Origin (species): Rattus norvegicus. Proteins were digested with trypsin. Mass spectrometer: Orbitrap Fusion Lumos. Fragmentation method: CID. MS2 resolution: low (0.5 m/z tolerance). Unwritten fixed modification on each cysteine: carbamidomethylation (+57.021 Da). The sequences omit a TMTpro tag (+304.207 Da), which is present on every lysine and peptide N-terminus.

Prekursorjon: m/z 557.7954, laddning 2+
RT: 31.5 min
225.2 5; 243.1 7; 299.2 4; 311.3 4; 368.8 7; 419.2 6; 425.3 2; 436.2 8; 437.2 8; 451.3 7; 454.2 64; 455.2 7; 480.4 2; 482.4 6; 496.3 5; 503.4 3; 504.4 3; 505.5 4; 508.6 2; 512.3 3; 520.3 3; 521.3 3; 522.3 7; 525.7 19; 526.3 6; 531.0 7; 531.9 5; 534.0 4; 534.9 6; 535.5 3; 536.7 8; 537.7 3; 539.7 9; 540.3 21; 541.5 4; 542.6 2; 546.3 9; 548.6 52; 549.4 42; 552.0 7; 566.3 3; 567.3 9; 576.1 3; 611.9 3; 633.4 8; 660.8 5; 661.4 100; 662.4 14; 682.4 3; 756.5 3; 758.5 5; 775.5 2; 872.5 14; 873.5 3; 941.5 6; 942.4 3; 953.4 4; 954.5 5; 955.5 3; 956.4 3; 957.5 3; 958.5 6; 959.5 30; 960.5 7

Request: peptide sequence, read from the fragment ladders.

The precursor appears at m/z 557.7954 with charge 2+; its neutral mass is 1113.576 Da.

y series, C-terminal end first, starting from the mass of water plus a proton (19.018):
y2 243.1: +224.1 = a gap (could be H + S, in either order)
y4 454.2: +211.1 = a gap (could be N + P, in either order)
y5 567.3: +113.1 = L/I
Difference between MH+ and the last y ion: 547.3 = a gap (could be D + Q, or E + N, or G + W, or R + S, after taking off the terminal +304.21, in either order)

b ions read from the N-terminal end; the starting point is a proton (1.007):
b1 419.2: +418.2 = N with the terminal +304.21
b3 661.4: +242.2 = a gap (could be E + L/I, or N + Q, in either order)
b4 758.5: +97.1 = P
b5 872.5: +114.0 = N
b6 959.5: +87.0 = S
End of the b ladder to MH+ - H2O: 137.1 = H

The complement of y 567.3 lies 129.1 from b 419.2: E

The peptide comes out as NEIPNSH, calculated mass 1113.574 Da. Note that the steps do not separate L from I.

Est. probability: 99%
Explained peaks:
661.4	b_3
454.2	y_4
548.6	parent-H2O^2
959.5	b_6
662.4	b_3 iso1
872.5	b_5
567.3	y_5
437.2	y_4-NH3
633.4	a_3
436.2	y_4-H2O
960.5	b_6 iso1
455.2	y_4 iso1
243.1	y_2
941.5	b_6-H2O
419.2	b_1
225.2	y_2-H2O
758.5	b_4
873.5	b_5 iso1
520.3	a_2